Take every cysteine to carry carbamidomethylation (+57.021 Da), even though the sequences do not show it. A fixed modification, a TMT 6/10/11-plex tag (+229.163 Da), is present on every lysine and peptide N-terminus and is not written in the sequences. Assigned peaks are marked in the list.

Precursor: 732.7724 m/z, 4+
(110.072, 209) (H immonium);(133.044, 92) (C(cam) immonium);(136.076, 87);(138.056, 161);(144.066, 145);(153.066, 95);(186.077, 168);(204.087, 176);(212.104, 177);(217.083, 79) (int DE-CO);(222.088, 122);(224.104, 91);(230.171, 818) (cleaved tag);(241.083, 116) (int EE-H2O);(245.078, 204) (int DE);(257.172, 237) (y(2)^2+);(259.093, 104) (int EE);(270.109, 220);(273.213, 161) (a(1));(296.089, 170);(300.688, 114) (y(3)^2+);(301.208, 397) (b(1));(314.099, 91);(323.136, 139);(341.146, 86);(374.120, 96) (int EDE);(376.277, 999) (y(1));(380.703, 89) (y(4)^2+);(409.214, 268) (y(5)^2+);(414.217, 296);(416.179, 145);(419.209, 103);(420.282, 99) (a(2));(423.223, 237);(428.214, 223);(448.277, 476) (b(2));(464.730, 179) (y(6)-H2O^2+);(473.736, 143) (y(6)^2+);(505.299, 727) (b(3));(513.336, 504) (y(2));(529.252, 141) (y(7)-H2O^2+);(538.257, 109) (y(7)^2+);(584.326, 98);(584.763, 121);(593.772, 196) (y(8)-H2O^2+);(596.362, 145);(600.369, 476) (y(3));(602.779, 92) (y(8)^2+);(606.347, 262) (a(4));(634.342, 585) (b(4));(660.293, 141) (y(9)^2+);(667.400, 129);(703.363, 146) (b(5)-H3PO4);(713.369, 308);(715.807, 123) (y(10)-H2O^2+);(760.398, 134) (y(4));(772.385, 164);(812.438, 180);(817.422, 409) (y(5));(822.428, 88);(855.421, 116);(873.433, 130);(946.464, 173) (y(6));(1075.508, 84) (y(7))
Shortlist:
  AFGES(+79.97)S(+79.97)TES(+79.97)DEDEEEGCSHK, 35%
  AFGES(+79.97)S(+79.97)T(+79.97)ESDEDEEEGCSHK, 25%
  AFGES(+79.97)ST(+79.97)ES(+79.97)DEDEEEGCSHK, 20%
  AFGESS(+79.97)T(+79.97)ES(+79.97)DEDEEEGCSHK, 15%
Too few site-determining ions to place the modification firmly.
Protein: E3 ubiquitin-protein ligase PPP1R11 (Ppp1r11, Q8K1L5); Precursor neutral mass: 2927.060 Da

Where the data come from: The material is from Mus musculus. Sample conditions: strain: C57BL/6J; material: pancreatic islets.